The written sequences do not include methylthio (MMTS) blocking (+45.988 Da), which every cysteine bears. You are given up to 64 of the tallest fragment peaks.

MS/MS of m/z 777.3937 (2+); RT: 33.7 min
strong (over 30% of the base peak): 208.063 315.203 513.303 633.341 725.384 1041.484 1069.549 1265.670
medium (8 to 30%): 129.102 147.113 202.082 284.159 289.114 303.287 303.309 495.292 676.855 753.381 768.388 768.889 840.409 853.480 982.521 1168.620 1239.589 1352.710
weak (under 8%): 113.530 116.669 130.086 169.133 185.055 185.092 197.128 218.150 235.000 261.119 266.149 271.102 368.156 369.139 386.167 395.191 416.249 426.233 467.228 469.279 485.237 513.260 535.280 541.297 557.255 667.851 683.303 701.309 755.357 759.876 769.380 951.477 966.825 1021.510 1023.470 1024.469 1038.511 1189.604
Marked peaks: y1-H2O (129.102), y1-NH3 (130.086), y1 (147.113), internal-PV-CO (169.133), b2-NH3 (185.055), internal-SP (185.092), internal-PV (197.128), b2 (202.082), y2 (218.150), a3 (261.119), internal-SPV-H2O (266.149), b3-H2O (271.102), internal-SPV (284.159), b3 (289.114), y3 (315.203), b4-H2O (368.156), b4-NH3 (369.139), b4 (386.167), y4 (416.249), b5-H2O (467.228), b5 (485.237), y5-H2O (495.292), y5 (513.303), y10++ (535.280), internal-PVSEK (541.297), y12++ (633.341), y13-H2O++ (667.851), y13++ (676.855), b7-H2O (683.303), b7 (701.309), y7 (725.384), p-H2O++ (768.388), p-H2O++ isotope (768.889), y8 (853.480), y9 (982.521), b10-H2O (1023.470), b10 (1041.484), y10 (1069.549), y11 (1168.620), b12 (1239.589), y12 (1265.670), y13 (1352.710)
Top candidate: SNSPVSEKPDPTPAK
Confidence in the match: confident, 99%
Bonds covered: 12 of 14 | Source protein: Protein kinase C binding protein 1 (Zmynd8, Q80Y82) | Location: 676-690 | Taxon: Mus musculus

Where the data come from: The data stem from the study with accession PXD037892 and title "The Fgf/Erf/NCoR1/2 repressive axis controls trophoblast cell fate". The sample comes from Mus musculus. Recorded for this sample: strain: TSGFP trophoblast stem cell line; material: trophoblast stem cells; genotype: Tbl1x-3xFlag overexpression; treatment: PD0325901; dose: 3 µM; extract: anti-FLAG co-immunoprecipitation of nuclear extract, on-bead digest; method: Q Exactive HF. Digest: trypsin. Method used for fragmentation: HCD.